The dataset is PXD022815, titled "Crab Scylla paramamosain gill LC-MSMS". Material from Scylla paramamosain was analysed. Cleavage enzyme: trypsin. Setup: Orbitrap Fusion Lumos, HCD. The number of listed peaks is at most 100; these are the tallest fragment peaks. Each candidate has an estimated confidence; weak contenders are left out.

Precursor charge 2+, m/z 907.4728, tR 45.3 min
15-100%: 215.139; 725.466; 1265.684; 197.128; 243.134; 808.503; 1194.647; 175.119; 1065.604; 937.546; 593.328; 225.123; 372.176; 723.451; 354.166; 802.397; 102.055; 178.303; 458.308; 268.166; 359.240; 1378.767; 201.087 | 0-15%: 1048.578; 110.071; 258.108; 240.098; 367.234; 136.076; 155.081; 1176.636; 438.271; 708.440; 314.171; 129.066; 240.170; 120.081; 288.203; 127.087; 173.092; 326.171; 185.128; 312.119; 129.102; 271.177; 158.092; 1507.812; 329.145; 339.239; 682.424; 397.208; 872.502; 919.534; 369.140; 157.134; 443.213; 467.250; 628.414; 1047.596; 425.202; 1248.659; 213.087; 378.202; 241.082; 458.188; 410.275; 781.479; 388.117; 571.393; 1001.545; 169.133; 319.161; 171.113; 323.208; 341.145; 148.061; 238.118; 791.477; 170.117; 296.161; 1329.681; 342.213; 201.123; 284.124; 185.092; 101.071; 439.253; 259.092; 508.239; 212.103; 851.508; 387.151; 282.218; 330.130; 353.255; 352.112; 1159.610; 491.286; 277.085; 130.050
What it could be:
* EIEIAEQEM[Oxidation]PGIVALR (0.99)
Modified residues: oxidation on M9
Molecular formula: C78H132N20O27S
Calculated mass: 1812.9292 Da
Mass error: +1.0 ppm
Intensity explained: 62%
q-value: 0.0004
Protein match: Adenosylhomocysteinase (O3P69_002437, A0AAW0UKG0)
Location: 251-266
Organism: Scylla paramamosain
Residues the ladder does not order: E1-I2, A5-Q7
Explained peaks: 175.119: y1; 288.203: y2; 359.240: y3; 458.308: y4; 571.393: y5; 628.414: y6; 725.466: y7; 872.502: y8; 1001.545: y9; 1329.681: y12; 243.134: b2; 372.176: b3; 158.092: y1-NH3; 271.177: y2-NH3; 342.213: y3-NH3; 708.440: y7-NH3; 808.503: y8-CH4SO; 937.546: y9-CH4SO; 1065.604: y10-CH4SO; 1194.647: y11-CH4SO; 1265.684: y12-CH4SO; 1378.767: y13-CH4SO; 1507.812: y14-CH4SO; 225.123: b2-H2O; 354.166: b3-H2O; 467.250: b4-H2O; 102.055: a1; 215.139: a2; 268.166: int. PGI; 296.161: int. EIA-H2O; 314.171: int. EIA; 329.145: int. AEQ; 367.234: int. PGIV; 369.140: int. EQE-H2O; 387.151: int. EQE; 438.271: int. PGIVA; 443.213: int. EIAE; 458.188: int. AEQE; 101.071: imm. Q